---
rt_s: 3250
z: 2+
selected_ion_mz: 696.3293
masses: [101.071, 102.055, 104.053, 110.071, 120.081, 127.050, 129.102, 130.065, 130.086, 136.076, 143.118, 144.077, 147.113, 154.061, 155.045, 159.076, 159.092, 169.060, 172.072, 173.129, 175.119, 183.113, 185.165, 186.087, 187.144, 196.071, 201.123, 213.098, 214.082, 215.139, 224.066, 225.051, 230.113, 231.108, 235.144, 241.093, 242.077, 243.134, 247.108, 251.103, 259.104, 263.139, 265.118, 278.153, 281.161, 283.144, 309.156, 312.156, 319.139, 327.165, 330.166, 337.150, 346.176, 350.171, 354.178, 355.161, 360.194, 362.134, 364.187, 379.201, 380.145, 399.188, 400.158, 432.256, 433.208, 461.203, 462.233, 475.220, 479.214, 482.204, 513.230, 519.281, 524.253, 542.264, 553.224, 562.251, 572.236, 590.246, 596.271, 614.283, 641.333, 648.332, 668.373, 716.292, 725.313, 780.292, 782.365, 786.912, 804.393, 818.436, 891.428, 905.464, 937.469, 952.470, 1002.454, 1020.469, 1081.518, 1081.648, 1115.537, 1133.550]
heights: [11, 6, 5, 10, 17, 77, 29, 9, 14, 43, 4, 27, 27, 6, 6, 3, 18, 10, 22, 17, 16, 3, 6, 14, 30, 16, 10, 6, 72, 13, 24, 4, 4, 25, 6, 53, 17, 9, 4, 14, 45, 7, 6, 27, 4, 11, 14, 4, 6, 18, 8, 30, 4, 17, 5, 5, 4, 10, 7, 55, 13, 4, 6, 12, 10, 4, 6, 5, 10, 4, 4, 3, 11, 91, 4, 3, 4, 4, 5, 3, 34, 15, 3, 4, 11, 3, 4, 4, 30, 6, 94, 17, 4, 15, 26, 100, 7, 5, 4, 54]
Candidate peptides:
1. [Carbamidomethyl]-NSLESYVYTMK	75%
Interpreted peaks:
* 1020.469 = y8
* 891.428 = y7
* 542.264 = y4
* 379.201 = y3
* 1133.550 = y9
* 241.093 = b2-H2O
* 259.104 = b2
* 136.076 = imm. Y
* 641.333 = y5
* 804.393 = y6
* 129.102 = y1-H2O
* 144.077 = a1
* 147.113 = y1
* 278.153 = y2
* 1002.454 = y8-H2O
* 231.108 = a2
* 172.072 = b1
* 350.171 = int(SYV)
* 173.129 = int(SL-CO)
* 242.077 = b2-NH3
* 251.103 = int(SY)
* 130.086 = y1-NH3
* 380.145 = int(ESY)
* 215.139 = int(LE-CO)
* 524.253 = y4-H2O
* 362.134 = int(ESY-H2O)
* 201.123 = int(SL)
* 479.214 = int(ESYV)
* 243.134 = int(LE)
* 330.166 = int(SLE)
* 263.139 = int(YV)
* 364.187 = int(VYT)
* 102.055 = imm. E
* 265.118 = int(YT)
* 235.144 = int(YV-CO)
* 104.053 = imm. M
* 355.161 = b3-NH3
* 354.178 = b3-H2O
* 247.108 = int(YT-H2O)
* 346.176 = int(VYT-H2O)
* 1115.537 = y9-H2O
* 312.156 = int(SLE-H2O)
* 183.113 = int(SL-H2O)

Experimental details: The sample was prepared from Schistosoma mansoni. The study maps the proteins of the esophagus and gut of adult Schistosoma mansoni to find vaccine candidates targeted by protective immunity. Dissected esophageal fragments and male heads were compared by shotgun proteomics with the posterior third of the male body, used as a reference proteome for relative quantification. Sample details: material: esophageal fragment; time: adult, 45 days after mouse infection. The proteins underwent trypsin digestion.